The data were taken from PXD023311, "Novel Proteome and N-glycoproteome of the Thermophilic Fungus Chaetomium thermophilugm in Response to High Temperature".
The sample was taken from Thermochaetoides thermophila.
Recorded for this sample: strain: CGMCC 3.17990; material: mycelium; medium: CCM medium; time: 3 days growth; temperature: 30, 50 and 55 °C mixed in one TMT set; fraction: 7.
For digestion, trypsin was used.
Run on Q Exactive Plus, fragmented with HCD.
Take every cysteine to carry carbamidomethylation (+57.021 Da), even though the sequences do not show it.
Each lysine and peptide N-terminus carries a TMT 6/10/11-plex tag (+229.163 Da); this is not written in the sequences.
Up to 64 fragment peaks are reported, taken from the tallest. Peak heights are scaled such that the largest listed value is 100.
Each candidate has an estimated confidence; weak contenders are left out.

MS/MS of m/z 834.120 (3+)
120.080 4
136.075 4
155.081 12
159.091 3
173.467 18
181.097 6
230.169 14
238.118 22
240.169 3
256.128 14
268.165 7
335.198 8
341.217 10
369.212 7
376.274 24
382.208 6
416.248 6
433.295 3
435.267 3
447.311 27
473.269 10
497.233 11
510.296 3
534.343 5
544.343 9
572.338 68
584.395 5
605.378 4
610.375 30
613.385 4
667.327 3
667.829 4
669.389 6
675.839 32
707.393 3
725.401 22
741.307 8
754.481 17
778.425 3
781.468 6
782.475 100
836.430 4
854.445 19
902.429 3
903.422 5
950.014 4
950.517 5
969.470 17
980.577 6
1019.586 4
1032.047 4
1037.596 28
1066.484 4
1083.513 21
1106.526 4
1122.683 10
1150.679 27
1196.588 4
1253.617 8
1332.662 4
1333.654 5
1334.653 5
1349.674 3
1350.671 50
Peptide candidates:
1. WGVPIPTGLPGLNDEDYAK (0.99)
Modified residues: only the fixed ones; Formula: C110[13C]8H180N24[15N]2O33; Species: Chaetomium thermophilum; Observed mass: 2499.338 Da
Marked peaks:
376.27,y1
447.31,y2
610.38,y3
725.40,y4
854.45,y5
969.47,y6
1083.51,y7
1196.59,y8
1253.62,y9
1350.67,y10
675.84,y10^2+
416.25,b1
473.27,b2
572.34,b3
669.39,b4
782.48,b5
980.58,b7
1037.60,b8
1150.68,b9
707.39,y4-H2O
836.43,y5-H2O
1066.48,y7-NH3
1332.66,y10-H2O
1333.65,y10-NH3
667.33,y10-NH3^2+
1019.59,b8-H2O
544.34,a3
754.48,a5
1122.68,a9
155.08,int. PG
238.12,int. PTG-H2O
256.13,int. PTG
268.17,int. GLP
369.21,int. IPTG
382.21,int. PGLN
497.23,int. PGLND
136.08,imm Y
159.09,imm W
230.17,cleaved tag
667.83,y10-NH3^2+ M+1
1334.65,y10-NH3 M+1